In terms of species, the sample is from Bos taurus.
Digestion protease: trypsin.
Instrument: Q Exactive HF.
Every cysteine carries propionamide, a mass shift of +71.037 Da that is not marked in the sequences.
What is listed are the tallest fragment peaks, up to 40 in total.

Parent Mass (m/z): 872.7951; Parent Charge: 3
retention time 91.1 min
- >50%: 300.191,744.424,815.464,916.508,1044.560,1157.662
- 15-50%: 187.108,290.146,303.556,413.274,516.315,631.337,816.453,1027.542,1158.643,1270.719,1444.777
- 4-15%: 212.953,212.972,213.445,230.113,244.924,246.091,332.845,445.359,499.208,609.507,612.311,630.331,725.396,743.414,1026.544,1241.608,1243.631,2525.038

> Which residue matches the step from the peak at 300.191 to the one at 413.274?
A gap of 113.083 fits leucine or isoleucine (L/I), residue mass 113.084.

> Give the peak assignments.
187.108,b2
230.113,internal TQ
246.091,internal AC
290.146,y2
300.191,b3
413.274,b4
516.315,y4
631.337,y5
725.396,b7-18
743.414,b7
744.424,y6
815.464,y7
916.508,y8
1026.544,y9-18
1027.542,y9-17
1044.560,y9
1157.662,y10
1270.719,y11
1444.777,y12

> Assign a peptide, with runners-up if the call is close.
SVLLCGVETQACILQTALDLLDR - confident, 99%

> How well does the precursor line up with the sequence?
The mass error is -1.1 ppm, as the calculated m/z is 872.7960.

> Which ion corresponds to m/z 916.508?
The signal at m/z 916.508 corresponds to y8, namely the last 8 residues (TALDLLDR), charge 1+.

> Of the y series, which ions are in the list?
y2, y4, y5, y6, y7, y8, y9, y10, y11 and y12.